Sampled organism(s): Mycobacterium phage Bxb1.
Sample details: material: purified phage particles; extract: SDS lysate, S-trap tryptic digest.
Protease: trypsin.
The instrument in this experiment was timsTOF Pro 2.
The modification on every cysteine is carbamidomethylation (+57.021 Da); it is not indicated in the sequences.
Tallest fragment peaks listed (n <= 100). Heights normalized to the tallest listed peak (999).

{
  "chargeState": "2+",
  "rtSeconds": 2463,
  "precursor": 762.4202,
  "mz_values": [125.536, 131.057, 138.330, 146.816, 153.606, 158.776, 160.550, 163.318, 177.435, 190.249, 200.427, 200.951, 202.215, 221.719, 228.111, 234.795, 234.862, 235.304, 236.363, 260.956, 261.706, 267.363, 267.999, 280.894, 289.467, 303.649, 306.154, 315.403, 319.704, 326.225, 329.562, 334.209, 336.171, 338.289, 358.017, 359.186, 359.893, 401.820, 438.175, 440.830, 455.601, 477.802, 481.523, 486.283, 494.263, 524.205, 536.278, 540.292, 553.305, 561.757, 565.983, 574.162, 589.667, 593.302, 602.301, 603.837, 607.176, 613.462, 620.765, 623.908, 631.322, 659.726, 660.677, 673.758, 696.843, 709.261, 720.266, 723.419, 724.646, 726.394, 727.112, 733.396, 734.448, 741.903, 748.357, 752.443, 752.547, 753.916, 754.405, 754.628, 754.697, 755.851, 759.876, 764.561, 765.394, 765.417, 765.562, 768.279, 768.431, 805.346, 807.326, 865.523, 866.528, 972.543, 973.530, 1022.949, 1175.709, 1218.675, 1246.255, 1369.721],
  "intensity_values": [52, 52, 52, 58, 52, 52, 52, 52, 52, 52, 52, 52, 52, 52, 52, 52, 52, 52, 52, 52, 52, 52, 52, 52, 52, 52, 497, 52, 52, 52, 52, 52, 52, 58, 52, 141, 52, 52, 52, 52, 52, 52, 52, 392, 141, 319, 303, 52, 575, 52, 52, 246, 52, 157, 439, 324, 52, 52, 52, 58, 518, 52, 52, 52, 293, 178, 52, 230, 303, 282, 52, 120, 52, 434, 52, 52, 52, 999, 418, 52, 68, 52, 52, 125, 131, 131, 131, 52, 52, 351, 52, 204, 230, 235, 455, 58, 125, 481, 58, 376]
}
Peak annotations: {"306.154": "y2", "631.322": "y5", "553.305": "b5", "723.419": "b7", "1218.675": "b12", "536.278": "b5-17", "593.302": "b6-17", "972.543": "b10-18", "973.530": "b10-17", "753.916": "precursor-17(2+)"}
First choice: RPDAIGLAVPLDMR
Est. probability: 90%
PTMs: none
Chemical formula: C66H114N20O19S
Intensity explained: 32%
Backbone bonds with an ion: 4 of 13
Taxon: Mycobacterium phage
Stretches of unproven order: R1-I5, G6-L7, A8-V9, P10-D12, M13-R14